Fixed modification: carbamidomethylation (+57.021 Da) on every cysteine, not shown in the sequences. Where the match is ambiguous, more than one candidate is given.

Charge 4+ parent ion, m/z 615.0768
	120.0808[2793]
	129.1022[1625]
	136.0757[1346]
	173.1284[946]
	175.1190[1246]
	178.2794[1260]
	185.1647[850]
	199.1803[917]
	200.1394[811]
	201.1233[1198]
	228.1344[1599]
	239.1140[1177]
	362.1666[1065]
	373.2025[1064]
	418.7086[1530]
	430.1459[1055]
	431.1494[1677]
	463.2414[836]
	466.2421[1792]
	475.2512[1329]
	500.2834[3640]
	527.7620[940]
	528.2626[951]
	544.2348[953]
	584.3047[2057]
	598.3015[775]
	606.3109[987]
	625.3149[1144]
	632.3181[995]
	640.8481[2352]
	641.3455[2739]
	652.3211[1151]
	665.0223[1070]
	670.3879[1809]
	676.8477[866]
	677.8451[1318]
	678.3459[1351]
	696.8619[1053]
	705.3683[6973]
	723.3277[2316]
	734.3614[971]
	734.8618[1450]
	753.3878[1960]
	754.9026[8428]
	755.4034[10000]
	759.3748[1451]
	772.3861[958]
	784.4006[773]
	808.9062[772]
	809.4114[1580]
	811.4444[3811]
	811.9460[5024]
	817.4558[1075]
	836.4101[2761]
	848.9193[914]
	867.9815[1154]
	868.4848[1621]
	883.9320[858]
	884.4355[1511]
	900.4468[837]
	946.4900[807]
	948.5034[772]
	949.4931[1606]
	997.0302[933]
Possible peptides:
1. THNLPCLLVELLEHSPWSRR | 99%
Modifications: only the fixed ones
Calculated mass: 2456.2747 Da
Precursor error: +1.4 ppm
Backbone bonds with an ion: 11 of 19
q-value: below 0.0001
From protein: Zinc finger MYND domain-containing protein 10 (Zmynd10, Q99ML0)
Protein positions: 212-231
Assigned peaks:
  175.1190 y1+
  239.1140 b2+
  362.1666 b6++
  418.7086 b7++
  463.2414 y7++
  466.2421 b4+
  475.2512 b8++
  527.7620 y8++
  528.2626 y8++ isotope
  584.3047 y9++
  640.8481 y10++
  641.3455 y10++ isotope
  696.8619 y11-NH3++
  705.3683 y11++
  723.3277 b6+
  754.9026 y12++
  755.4034 y12++ isotope
  811.4444 y13++
  811.9460 y13++ isotope
  836.4101 b7+
  867.9815 y14++
  868.4848 y14++ isotope
  949.4931 b8+

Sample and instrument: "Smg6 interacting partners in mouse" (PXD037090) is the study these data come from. The sample is from Mus musculus. Recorded for this sample: material: chromatoid body from testis; genotype: Smg6 germ-cell conditional knockout (Ngn3-Cre); extract: DDX4 immunoprecipitation (chromatoid body isolation). The proteins had been digested by trypsin. MS instrument: LTQ Orbitrap Elite | fragmentation: HCD.